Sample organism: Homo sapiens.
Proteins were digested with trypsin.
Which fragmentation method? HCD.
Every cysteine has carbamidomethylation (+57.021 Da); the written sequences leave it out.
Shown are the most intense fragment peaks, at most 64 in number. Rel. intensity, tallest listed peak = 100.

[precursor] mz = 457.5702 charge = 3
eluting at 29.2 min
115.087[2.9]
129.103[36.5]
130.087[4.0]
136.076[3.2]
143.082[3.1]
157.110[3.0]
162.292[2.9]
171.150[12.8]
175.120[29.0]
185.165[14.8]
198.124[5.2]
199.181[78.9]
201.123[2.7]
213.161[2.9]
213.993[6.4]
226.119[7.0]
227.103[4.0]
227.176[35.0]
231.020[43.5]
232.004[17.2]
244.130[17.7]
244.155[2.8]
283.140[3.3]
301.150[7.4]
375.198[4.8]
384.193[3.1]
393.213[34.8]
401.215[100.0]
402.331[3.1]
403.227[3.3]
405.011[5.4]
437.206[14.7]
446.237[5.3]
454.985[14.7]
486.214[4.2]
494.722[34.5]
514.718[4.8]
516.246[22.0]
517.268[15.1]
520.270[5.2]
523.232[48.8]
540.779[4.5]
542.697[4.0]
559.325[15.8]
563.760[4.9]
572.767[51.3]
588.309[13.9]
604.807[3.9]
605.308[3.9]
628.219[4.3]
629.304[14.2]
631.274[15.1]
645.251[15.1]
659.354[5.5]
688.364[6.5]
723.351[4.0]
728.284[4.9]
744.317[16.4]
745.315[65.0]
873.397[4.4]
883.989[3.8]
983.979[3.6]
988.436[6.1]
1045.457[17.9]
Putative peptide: ILVGN(deam)KNDDPER [near certain, 99%]
Molecular formula: C57H95N17O22 | Monoisotopic mass: 1369.6838 Da | Precursor error: +3.7 ppm | Bonds covered: 10 of 11 | Taxon: Homo sapiens | Observed mass: 1369.689 Da | Order taken from the database: P10-E11
Explained peaks:
- 401.215: y3
- 199.181: a2
- 745.315: y6
- 572.767: y10(2+)
- 523.232: y9(2+)
- 227.176: b2
- 494.722: y8(2+)
- 175.120: y1
- 516.246: y4
- 1045.457: y9
- 244.130: int(N(deam)K)
- 631.274: y5
- 185.165: int(LV-CO)
- 437.206: y7(2+)
- 629.304: y11(2+)
- 301.150: int(GN(deam)K)
- 988.436: y8
- 728.284: y6-NH3
- 563.760: y10-H2O(2+)
- 514.718: y9-NH3(2+)
- 227.103: int(PE)
- 384.193: y3-NH3
- 157.110: y1-H2O
- 213.161: int(LV)